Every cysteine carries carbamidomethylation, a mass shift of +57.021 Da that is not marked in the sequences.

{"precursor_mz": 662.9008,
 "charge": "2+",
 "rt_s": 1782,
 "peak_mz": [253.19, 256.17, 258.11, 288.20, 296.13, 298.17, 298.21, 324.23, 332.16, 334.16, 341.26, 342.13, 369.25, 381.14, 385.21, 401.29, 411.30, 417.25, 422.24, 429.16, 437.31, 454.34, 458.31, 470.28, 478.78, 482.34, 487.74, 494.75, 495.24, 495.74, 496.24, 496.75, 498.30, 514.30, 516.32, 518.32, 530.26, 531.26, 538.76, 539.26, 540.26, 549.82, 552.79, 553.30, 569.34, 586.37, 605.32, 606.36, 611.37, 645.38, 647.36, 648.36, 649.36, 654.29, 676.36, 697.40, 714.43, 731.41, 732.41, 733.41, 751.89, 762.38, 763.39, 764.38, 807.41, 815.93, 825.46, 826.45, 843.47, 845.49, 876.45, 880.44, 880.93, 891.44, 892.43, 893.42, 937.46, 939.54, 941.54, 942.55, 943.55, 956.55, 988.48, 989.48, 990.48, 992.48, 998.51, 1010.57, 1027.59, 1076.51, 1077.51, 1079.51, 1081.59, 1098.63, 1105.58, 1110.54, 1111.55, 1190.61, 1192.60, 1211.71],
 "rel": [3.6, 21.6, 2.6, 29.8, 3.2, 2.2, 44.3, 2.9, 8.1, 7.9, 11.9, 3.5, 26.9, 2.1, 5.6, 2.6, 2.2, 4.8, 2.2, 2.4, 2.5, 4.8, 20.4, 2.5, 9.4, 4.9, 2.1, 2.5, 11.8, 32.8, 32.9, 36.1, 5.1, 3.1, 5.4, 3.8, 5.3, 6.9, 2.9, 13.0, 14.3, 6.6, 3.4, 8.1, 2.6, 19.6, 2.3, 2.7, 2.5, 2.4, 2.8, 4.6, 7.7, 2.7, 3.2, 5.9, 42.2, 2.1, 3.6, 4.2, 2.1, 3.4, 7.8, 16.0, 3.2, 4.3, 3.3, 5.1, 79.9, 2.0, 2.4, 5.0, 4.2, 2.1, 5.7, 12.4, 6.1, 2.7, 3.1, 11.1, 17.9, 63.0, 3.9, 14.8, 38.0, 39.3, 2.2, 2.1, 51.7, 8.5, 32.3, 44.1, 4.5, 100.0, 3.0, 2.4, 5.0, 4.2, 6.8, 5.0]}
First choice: LLAALEQQGLLR [almost certain, 99%]
Calculated mass: 1323.7874 Da
Explained intensity: 50%
Bonds covered: 10 of 11
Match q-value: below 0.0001
Protein match: HTH OST-type domain-containing protein (MXAN_0030, Q1DGB0)
Species: Myxococcus xanthus
Order taken from the database: L11-R12
Fragment ions: [(288.20, "y2"), (401.29, "y3"), (458.31, "y4"), (586.37, "y5"), (714.43, "y6"), (843.47, "y7"), (422.24, "y7++"), (956.55, "y8"), (478.78, "y8++"), (1027.59, "y9"), (514.30, "y9++"), (1098.63, "y10"), (549.82, "y10++"), (1211.71, "y11"), (606.36, "y11++"), (298.21, "b3"), (369.25, "b4"), (482.34, "b5"), (611.37, "b6"), (569.34, "y5-NH3"), (697.40, "y6-NH3"), (825.46, "y7-H2O"), (826.45, "y7-NH3"), (1010.57, "y9-NH3"), (1081.59, "y10-NH3"), (341.26, "a4"), (454.34, "a5"), (256.17, "int LAA"), (258.11, "int EQ"), (385.21, "int AALE")]

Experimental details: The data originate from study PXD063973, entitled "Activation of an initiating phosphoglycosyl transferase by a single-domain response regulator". Material from Myxococcus xanthus DK 1622 was analysed. Protease: trypsin. These are HCD spectra acquired on Orbitrap Exploris 480.